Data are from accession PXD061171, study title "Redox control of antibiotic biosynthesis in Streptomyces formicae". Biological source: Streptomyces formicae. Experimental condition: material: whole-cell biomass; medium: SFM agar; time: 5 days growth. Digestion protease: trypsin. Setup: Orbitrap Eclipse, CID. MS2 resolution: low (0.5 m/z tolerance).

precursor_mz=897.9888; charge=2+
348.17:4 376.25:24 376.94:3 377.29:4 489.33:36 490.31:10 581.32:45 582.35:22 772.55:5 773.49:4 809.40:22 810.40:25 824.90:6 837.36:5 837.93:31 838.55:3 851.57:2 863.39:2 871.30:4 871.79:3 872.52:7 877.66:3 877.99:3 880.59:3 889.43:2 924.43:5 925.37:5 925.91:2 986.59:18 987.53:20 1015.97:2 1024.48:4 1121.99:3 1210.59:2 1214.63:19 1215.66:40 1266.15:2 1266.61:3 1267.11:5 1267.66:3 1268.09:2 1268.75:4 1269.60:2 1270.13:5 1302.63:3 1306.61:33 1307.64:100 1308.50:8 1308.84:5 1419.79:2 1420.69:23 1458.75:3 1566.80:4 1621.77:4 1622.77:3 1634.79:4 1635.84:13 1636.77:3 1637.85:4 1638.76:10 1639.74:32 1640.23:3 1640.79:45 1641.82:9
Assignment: (tmtpro)-ALPWVDLDSGVYR
Chance of being right: 99%
Modified residues: a TMTpro tag on the N-terminus
Calculated mass: 1793.9637 Da
Error: -0.3 ppm
Backbone bonds with an ion: 6 of 12
From protein: cAMP-binding proteins-catabolite gene activator and regulatory subunit of cAMP-dependent protein kinase (KY5_2744, A0A291Q809)
Species: Streptomyces formicae
Measured neutral mass: 1793.963 Da
Assignments: 581.32 -> y5, 489.33 -> b2, 1306.61 -> y11, 376.25 -> b1, 582.35 -> y5 isotope, 809.40 -> y7, 1214.63 -> b8, 986.59 -> b6, 490.31 -> b2 isotope, 772.55 -> b4, 924.43 -> y8, 348.17 -> a1, 1419.79 -> y12